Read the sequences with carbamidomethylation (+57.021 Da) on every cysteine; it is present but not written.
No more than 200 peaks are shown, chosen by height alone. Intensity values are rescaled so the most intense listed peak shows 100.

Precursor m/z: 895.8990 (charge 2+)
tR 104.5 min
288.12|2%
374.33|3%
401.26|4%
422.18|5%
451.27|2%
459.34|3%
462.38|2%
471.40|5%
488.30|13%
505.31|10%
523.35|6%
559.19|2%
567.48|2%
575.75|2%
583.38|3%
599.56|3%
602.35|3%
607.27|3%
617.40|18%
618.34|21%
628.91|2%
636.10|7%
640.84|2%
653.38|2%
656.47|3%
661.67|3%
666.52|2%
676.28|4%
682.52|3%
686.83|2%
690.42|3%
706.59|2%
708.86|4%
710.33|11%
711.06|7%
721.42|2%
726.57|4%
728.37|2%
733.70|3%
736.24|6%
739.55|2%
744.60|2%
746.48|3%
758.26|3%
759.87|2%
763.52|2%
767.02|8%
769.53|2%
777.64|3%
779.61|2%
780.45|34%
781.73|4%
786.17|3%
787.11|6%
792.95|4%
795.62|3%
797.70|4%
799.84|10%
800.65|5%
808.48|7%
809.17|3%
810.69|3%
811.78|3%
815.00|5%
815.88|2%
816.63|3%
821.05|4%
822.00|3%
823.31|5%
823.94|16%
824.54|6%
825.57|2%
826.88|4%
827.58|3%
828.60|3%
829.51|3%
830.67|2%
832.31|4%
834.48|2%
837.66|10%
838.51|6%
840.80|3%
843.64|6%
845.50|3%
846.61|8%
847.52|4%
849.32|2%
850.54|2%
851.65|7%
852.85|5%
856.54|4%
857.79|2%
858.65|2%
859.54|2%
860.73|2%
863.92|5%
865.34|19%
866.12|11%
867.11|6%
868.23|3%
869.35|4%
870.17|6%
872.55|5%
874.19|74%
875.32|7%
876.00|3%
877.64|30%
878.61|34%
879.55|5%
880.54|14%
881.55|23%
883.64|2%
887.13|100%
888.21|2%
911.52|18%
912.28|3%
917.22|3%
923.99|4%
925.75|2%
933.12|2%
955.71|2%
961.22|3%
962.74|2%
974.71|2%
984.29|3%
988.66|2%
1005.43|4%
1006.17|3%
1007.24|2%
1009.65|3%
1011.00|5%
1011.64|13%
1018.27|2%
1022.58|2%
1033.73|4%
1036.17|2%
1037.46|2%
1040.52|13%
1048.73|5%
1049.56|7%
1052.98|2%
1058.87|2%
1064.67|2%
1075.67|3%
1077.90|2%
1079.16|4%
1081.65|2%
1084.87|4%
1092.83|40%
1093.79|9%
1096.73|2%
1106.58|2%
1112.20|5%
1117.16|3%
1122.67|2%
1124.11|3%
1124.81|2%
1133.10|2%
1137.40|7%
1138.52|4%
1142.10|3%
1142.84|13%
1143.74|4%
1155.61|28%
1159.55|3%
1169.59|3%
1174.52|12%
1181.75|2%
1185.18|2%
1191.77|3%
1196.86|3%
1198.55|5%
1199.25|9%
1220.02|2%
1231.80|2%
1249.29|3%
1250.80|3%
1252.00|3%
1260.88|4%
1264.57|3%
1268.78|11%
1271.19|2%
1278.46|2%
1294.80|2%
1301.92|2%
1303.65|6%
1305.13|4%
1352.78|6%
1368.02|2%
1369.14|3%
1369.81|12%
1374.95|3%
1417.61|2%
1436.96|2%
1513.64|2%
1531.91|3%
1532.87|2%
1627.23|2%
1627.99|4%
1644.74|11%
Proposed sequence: (carb)-TNYTLDEMYENNIK
Match confidence: probable
Other possibilities: none in contention
Modified residues: carbamylation on the N-terminus; Precursor mass error: +0.3 ppm; Intensity explained: 31%; Bonds covered: 11 of 13; Protein match: Uncharacterized protein YceH (yceH, O34833); Position in protein: 148-161; Taxon: Bacillus subtilis; Precursor neutral mass: 1789.783 Da; Residues the ladder does not order: N2-Y3, N12-I13
Identified fragments: 374.33 y3, 488.30 y4, 617.40 y5, 780.45 y6, 911.52 y7, 1040.52 y8, 1155.61 y9, 1268.78 y10, 1369.81 y11, 823.94 y13²⁺, 422.18 b3, 523.35 b4, 880.54 b7, 1011.64 b8, 1174.52 b9, 1303.65 b10, 1417.61 b11, 1644.74 b13, 1022.58 y8-H2O, 505.31 b4-H2O, 618.34 b5-H2O, 1513.64 b12-H2O, 887.13 precursor-H2O²⁺

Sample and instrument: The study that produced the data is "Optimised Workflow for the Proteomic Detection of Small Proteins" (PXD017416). This one is from Bacillus subtilis subsp. subtilis str. 168. Sample conditions: strain: 168 trp+; material: cells; extract: Lys-C digest; method: LTQ Orbitrap Elite, CID. Ion dissociation was performed by CID. Fragment masses are of low resolution, good to about 0.5 m/z.